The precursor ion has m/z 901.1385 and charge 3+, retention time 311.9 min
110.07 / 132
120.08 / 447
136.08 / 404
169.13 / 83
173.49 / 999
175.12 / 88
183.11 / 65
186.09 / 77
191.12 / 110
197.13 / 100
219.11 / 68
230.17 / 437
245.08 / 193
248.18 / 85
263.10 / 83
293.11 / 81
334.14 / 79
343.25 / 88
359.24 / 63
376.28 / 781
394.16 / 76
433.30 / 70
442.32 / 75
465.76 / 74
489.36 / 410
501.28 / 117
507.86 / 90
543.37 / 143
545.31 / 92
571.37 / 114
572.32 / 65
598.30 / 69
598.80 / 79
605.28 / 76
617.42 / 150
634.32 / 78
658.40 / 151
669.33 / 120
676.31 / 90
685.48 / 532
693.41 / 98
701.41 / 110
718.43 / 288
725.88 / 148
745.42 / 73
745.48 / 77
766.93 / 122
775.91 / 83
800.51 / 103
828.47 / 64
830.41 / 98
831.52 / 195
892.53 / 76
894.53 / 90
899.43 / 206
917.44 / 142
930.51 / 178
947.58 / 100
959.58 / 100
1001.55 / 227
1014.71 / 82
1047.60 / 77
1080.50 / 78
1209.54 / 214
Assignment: [TMT6plex]-VAGDEESYEVFADLFDPVIK[TMT6plex] (prob. 99%)
Mods: a TMT 6/10/11-plex tag on the N-terminus and a TMT 6/10/11-plex tag on K20
Calculated mass: 2700.3940 Da
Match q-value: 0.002
Termini: one end was not made by the enzyme
Peaks accounted for: 120.08: imm. F, 136.08: imm. Y, 230.17: cleaved tag, 334.14: internal FAD, 376.28: y1, 489.36: y2, 572.32: b4, 685.48: y4, 800.51: y5, 830.41: b6, 899.43: b7-H2O, 917.44: b7, 947.58: y6, 1080.50: b8, 1209.54: b9

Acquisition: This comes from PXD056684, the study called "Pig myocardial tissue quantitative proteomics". The sample originates from Sus scrofa domesticus. Recorded for this sample: strain: Large White; material: myocardial tissue. The peptides come from proteins digested with trypsin. Instrument used: Orbitrap Fusion. Fragmentation used: HCD.